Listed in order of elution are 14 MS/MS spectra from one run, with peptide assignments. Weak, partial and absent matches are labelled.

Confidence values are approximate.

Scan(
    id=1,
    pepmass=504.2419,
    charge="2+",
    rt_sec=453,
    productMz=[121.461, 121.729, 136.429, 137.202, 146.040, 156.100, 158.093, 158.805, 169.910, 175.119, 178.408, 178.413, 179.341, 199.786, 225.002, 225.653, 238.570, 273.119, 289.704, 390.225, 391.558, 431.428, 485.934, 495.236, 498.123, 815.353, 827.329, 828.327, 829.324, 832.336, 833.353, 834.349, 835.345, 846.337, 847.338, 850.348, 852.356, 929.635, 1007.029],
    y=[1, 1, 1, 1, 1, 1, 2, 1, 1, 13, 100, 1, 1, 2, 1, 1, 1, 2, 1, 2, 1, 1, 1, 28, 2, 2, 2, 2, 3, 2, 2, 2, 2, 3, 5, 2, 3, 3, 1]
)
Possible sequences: not identified

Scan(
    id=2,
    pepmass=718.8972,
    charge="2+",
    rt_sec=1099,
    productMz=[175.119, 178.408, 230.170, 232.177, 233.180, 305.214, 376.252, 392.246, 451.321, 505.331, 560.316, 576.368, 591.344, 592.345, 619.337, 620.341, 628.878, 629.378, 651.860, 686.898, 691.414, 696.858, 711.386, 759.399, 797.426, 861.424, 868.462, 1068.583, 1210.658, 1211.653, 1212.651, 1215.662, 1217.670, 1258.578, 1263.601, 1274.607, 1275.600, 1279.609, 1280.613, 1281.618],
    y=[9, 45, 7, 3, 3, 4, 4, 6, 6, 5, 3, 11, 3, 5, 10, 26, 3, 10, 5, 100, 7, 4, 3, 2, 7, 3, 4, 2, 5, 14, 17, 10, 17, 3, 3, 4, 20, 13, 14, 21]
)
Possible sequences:
* (tmtpro)-SLAPGM(ox)ALGSGR (confidence 90%)
What each peak is: 686.898: precursor-64^2, 576.368: b(3), 175.119: y(1), 797.426: y(9)-64, 392.246: b(1), 505.331: b(2), 868.462: y(10)-64, 305.214: tag ion, 861.424: y(9), 560.316: y(6)

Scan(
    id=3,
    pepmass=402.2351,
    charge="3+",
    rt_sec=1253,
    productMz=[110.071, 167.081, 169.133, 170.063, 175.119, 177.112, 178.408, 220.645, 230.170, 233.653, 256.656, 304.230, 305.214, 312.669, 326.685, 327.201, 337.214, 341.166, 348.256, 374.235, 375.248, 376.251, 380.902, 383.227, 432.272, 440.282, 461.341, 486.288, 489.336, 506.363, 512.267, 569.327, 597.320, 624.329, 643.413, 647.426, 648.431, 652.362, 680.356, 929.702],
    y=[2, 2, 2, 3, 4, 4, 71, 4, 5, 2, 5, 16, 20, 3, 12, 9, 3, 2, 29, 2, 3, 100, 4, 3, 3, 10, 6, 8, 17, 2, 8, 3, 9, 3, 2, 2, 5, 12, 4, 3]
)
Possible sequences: unassigned

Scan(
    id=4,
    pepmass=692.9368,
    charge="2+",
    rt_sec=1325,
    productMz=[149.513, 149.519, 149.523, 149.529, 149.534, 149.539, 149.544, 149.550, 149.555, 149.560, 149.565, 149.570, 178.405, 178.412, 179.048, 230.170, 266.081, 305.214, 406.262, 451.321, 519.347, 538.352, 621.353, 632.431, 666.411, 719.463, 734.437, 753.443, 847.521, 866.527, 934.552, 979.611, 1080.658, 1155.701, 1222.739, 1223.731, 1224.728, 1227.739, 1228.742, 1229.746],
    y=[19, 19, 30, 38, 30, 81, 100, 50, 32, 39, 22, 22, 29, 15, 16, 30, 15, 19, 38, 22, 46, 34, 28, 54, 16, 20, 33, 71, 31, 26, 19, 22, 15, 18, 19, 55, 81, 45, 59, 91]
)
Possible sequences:
* (tmtpro)-TLISQSK(tmtpro) (confidence 95%)
What each peak is: 753.443: y(4), 632.431: b(3), 519.347: b(2), 406.262: b(1), 538.352: y(2), 847.521: b(5), 866.527: y(5), 451.321: y(1), 979.611: y(6), 719.463: b(4), 305.214: tag ion, 934.552: b(6), 666.411: y(3)

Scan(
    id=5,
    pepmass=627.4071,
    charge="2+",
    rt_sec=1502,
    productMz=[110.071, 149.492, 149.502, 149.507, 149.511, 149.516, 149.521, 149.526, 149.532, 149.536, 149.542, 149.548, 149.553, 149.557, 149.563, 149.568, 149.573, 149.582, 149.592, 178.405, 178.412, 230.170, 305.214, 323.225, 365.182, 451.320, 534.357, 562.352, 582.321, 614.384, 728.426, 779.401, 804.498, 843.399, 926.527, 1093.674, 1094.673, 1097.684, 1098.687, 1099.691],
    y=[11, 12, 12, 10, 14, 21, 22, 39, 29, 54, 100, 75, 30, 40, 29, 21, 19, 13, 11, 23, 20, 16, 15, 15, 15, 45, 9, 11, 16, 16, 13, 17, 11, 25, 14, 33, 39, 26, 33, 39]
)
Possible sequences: unidentified

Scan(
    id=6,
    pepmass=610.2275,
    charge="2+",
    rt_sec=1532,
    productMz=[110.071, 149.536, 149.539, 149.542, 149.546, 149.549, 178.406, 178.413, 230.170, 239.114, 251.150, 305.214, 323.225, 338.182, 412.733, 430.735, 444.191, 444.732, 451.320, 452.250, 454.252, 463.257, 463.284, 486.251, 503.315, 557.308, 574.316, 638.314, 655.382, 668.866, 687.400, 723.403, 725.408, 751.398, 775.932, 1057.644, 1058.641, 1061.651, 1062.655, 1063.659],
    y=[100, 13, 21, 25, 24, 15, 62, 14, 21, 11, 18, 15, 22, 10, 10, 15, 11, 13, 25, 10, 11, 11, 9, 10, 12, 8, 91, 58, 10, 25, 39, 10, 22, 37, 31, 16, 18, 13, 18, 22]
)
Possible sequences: no reliable match

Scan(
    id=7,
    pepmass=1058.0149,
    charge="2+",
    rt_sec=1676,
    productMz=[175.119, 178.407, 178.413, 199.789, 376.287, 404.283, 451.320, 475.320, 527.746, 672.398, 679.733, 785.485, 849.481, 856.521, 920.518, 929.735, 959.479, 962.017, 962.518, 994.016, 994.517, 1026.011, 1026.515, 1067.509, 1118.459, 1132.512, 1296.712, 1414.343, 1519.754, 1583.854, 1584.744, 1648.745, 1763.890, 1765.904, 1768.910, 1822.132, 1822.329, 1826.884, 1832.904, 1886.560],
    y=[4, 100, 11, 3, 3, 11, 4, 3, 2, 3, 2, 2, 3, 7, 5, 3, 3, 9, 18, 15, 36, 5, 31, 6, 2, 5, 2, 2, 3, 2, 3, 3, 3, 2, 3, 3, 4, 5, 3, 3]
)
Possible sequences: no reliable match

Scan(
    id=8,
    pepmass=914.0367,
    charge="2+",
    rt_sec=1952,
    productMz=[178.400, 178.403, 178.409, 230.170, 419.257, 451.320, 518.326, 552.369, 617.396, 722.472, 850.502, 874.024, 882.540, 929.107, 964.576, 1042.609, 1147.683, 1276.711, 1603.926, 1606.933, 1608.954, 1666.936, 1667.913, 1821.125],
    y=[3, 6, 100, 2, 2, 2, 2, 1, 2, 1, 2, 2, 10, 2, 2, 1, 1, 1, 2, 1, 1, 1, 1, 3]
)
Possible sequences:
* (tmtpro)-NVVM(ox)VNQGLTK(tmtpro) (confidence 90%)
What each peak is: 964.576: y(6), 518.326: b(2), 419.257: b(1), 451.320: y(1), 617.396: b(3), 552.369: y(2), 722.472: y(4)

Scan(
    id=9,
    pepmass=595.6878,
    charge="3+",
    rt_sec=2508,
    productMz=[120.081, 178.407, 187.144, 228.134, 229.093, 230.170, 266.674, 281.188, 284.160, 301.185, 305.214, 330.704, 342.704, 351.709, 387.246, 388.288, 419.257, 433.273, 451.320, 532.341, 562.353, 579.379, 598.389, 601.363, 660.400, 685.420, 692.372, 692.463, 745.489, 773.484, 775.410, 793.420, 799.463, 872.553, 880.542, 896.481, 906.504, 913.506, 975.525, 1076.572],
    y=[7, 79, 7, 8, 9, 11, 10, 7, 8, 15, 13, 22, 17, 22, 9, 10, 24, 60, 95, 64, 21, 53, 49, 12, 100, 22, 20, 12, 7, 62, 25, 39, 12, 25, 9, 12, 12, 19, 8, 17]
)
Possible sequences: unassigned
Several fragments fit a peptide of similar m/z: (tmtpro)-NIC(cam)TLSTIQK(tmtpro), 3+, precursor 596.02. Ions: 451.320: y(1), 532.341: b(2), 579.379: y(2), 692.372: b(3), 692.463: y(3), 793.420: b(4), 880.542: y(5), 906.504: b(5)

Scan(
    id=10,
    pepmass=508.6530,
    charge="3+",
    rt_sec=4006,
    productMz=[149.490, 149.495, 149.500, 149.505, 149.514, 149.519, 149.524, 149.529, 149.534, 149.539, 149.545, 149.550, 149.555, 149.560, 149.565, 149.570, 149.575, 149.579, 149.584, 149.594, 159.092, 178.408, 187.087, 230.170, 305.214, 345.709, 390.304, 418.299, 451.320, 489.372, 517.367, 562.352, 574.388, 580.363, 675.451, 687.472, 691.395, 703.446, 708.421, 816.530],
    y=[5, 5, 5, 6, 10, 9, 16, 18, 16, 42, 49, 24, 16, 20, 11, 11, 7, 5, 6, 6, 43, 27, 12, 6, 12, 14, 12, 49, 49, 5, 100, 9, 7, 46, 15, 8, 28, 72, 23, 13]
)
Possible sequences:
* (tmtpro)-IVWLQEK(tmtpro) (confidence 90%)
What each peak is: 517.367: b(2), 703.446: b(3), 418.299: b(1), 451.320: y(1), 580.363: y(2), 159.092: imm W, 691.395: y(3)-17, 708.421: y(3), 675.451: a(3), 345.709: y(3)-18^2, 816.530: b(4), 305.214: tag ion, 390.304: a(1), 562.352: y(2)-18, 489.372: a(2)

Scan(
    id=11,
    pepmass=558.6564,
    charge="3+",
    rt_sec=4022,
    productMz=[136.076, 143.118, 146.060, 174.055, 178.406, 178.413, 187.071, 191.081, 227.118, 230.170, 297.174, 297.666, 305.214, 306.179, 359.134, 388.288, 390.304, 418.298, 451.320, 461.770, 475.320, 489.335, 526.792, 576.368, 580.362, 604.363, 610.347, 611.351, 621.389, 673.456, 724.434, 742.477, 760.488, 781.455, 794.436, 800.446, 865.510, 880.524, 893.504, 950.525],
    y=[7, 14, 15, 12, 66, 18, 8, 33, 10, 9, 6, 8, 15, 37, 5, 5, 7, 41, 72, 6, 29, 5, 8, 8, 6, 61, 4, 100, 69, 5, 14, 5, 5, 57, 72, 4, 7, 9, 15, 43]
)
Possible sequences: no confident match

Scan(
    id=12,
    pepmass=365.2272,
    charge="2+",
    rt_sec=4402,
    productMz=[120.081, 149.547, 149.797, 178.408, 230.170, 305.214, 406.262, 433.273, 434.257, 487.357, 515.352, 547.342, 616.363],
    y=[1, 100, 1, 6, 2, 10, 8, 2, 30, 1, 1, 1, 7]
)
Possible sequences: unknown

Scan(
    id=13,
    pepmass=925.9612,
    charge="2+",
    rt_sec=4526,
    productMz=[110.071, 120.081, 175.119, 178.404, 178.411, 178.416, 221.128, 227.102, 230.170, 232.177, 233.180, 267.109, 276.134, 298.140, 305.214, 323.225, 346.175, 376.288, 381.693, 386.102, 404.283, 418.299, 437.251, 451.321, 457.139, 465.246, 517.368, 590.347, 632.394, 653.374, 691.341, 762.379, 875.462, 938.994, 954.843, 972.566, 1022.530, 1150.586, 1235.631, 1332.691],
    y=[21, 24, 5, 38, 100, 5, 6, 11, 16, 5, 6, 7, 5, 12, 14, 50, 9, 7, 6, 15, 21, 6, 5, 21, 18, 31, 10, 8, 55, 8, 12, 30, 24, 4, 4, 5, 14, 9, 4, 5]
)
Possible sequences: unidentified

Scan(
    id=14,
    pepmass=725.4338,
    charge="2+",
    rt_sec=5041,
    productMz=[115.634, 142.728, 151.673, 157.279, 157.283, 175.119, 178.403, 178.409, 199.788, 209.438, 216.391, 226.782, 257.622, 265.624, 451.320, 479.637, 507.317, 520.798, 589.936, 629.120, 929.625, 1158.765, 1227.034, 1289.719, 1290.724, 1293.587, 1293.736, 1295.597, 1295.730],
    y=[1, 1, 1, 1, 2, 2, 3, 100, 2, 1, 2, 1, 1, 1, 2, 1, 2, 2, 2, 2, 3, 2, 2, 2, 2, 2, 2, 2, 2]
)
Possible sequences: unknown

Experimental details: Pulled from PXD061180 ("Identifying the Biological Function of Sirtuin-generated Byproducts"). Sample organism: Homo sapiens. Recorded for this sample: strain: HCT116; material: cell lysate; extract: soluble fraction after 48-58 °C heat gradient; multiplexed treatments: water control, O-acetyl-ADP-ribose, ADP-ribose, nicotinamide, NAD, AMP (1 mM each). Protein cleavage by trypsin. MS instrument: Orbitrap Fusion Lumos | fragmentation: HCD.